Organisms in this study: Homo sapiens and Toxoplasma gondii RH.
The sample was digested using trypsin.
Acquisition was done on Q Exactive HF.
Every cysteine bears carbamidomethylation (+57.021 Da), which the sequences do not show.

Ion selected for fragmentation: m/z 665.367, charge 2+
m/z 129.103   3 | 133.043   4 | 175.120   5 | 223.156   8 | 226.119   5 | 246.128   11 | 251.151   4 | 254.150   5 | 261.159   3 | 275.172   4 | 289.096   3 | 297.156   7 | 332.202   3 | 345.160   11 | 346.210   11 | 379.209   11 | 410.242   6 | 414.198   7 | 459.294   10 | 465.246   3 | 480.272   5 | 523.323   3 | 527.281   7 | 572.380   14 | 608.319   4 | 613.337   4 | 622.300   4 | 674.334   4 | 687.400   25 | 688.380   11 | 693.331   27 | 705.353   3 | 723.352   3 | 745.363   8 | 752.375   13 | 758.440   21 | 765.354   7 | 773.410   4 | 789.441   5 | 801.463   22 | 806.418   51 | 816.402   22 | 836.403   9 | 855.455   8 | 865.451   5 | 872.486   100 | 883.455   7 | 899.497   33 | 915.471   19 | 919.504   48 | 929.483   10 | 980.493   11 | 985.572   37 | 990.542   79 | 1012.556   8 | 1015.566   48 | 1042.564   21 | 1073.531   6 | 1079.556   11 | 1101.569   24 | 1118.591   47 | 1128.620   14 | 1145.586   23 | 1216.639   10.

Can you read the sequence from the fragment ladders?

Neutral precursor mass: 1328.719 Da, from m/z 665.367 at charge 2+.

Reading the y ions from the C-terminus, with water plus a proton (19.018) as the start:
y? 275.172: +256.154 = possibly K + Q
y? 346.210: +71.038 = A
y? 459.294: +113.084 = L/I
y? 572.380: +113.086 = L/I
y? 687.400: +115.020 = D
y? 758.440: +71.040 = A
y? 872.486: +114.046 = N
y? 985.572: +113.086 = L/I
y? 1216.639: +231.067 = possibly A + C(+57.02)
From the final y ion to the whole peptide (MH+): 113.09 = L/I

These steps get as far as L[231.067 Da]LNADLLA[256.154 Da], leaving the gaps open. Each L may be isoleucine.

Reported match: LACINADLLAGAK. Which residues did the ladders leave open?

- AC(+57.02): calculated 231.068, observed 231.067
- GAK: calculated 256.154, observed 256.154
Calculated mass 1328.712 Da; observed 1328.719 Da.

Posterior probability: 0.99
Marked peaks:
872.486	y9
985.572	y10
687.400	y7
758.440	y8
572.380	y6
345.160	b3
346.210	y4
459.294	y5
1216.639	y12
855.455	y9-17
414.198	internal INAD
133.043	C(cam) immonium
275.172	y3
129.103	y1-18
Probably mixed in: HIVDIPSFM(+15.99)VR (2+), giving y1 175.120, b2 251.151, b4 465.246, y6 752.375, y8 980.493, y9 1079.556